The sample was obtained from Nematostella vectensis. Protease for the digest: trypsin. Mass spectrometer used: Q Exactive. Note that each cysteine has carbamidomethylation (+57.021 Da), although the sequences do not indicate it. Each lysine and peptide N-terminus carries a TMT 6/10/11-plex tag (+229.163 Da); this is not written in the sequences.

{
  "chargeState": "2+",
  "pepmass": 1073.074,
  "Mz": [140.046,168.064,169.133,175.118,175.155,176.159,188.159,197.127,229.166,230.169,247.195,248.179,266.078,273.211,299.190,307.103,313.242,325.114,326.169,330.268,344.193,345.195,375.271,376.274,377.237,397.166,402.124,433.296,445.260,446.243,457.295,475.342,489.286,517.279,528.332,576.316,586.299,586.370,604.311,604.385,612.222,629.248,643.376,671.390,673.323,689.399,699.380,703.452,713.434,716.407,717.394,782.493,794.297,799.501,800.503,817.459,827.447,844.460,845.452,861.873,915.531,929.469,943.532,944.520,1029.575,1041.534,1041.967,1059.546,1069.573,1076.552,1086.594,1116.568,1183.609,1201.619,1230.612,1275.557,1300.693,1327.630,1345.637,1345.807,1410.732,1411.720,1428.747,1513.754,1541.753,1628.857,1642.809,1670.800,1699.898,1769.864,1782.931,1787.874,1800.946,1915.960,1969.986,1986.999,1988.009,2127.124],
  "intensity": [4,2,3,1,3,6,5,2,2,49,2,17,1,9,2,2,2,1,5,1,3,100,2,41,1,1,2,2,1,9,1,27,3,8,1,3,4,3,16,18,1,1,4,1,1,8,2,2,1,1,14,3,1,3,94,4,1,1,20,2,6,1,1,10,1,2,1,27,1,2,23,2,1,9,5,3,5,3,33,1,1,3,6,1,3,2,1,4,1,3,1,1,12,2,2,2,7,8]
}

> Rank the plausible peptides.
{"N(+0.98)TASIQVDGNDPVEVK": "99%"}

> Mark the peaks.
{"376.27": "y1", "475.34": "y2", "604.39": "y3", "703.45": "y4", "800.50": "y5", "915.53": "y6", "1029.58": "y7", "1086.59": "y8", "1201.62": "y9", "1300.69": "y10", "1428.75": "y11", "1628.86": "y13", "1699.90": "y14", "1800.95": "y15", "345.20": "b1", "446.24": "b2", "517.28": "b3", "604.31": "b4", "717.39": "b5", "845.45": "b6", "944.52": "b7", "1059.55": "b8", "1116.57": "b9", "1230.61": "b10", "1345.64": "b11", "1541.75": "b13", "1670.80": "b14", "1769.86": "b15", "586.37": "y3-H2O", "782.49": "y5-H2O", "1069.57": "y8-NH3", "1183.61": "y9-H2O", "1410.73": "y11-H2O", "1411.72": "y11-NH3", "1782.93": "y15-H2O", "586.30": "b4-H2O", "699.38": "b5-H2O", "827.45": "b6-H2O", "1041.53": "b8-H2O", "1327.63": "b11-H2O", "489.29": "a3", "576.32": "a4", "689.40": "a5", "817.46": "a6", "1513.75": "a13", "1642.81": "a14", "169.13": "int. PV-CO", "197.13": "int. PV", "326.17": "int. PVE", "402.12": "int. DGND", "230.17": "whole tag"}

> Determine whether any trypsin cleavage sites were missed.
Count: 0.

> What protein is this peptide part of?
Laminin G domain-containing protein (NEMVEDRAFT_v1g110991, A7SAH0), residues 42 to 57.